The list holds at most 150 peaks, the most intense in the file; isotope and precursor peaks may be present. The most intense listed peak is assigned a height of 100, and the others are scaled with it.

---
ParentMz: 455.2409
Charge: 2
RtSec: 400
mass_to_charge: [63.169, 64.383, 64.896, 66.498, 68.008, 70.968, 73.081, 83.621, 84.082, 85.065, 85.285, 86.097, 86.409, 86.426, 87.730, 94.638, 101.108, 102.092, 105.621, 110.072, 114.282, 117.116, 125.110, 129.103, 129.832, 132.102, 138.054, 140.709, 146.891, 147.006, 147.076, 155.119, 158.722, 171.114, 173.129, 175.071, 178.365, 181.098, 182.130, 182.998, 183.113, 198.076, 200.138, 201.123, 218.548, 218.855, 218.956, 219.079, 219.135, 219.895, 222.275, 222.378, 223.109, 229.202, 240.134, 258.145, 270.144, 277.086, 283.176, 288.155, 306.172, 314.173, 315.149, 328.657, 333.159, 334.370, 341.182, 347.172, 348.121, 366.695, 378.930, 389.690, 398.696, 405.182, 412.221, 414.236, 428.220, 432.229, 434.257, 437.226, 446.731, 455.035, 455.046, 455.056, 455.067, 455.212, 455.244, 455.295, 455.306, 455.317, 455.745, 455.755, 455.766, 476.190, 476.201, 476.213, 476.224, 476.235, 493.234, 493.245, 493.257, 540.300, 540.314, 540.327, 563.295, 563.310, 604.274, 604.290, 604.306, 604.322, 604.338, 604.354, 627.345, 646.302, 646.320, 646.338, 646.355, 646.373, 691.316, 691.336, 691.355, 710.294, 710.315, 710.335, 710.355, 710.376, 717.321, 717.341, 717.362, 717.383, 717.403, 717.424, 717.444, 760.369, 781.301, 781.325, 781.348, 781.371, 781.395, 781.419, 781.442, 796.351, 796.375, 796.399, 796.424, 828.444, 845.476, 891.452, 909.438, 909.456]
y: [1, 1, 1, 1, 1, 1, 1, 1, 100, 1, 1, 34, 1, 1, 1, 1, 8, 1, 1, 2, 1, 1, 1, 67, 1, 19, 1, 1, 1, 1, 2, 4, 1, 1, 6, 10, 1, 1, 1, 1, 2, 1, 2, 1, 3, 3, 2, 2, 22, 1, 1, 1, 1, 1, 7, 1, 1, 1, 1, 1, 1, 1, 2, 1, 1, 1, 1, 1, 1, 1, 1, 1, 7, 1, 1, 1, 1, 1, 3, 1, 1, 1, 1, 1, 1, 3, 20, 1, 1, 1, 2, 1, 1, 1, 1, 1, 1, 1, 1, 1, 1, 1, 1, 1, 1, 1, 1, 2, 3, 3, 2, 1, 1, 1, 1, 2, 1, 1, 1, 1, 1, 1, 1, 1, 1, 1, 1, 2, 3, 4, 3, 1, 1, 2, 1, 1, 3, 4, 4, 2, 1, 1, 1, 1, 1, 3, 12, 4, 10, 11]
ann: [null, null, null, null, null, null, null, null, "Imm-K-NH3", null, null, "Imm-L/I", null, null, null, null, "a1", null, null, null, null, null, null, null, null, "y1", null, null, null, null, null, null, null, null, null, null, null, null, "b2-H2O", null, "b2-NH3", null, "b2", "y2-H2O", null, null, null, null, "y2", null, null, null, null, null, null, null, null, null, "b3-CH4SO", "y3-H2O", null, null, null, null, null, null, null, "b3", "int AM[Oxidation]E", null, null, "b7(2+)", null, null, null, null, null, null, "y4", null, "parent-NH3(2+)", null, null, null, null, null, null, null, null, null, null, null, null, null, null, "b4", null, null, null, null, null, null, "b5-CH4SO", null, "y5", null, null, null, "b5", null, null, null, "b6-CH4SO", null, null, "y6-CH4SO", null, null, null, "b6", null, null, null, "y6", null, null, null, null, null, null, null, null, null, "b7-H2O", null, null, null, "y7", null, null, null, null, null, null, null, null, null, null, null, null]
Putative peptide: KAM[Oxidation]EKSSL (prob. 99%)
Modifications: oxidation on M3
Calculated mass: 908.4637 Da
Mass error: +3.9 ppm
Backbone bonds with an ion: 7 of 7
Protein match: Telomeric repeat-binding factor 2-interacting protein 1 (TERF2IP, Q9NYB0)
Position in protein: 165-172
Precursor neutral mass: 908.467 Da

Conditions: The specimen is from Homo sapiens. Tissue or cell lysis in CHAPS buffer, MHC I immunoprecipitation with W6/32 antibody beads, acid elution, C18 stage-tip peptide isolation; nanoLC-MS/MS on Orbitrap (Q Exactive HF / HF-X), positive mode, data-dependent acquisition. Sample details: extract: MHC class I immunoprecipitated peptides. Proteolytic digestion was not part of the sample preparation.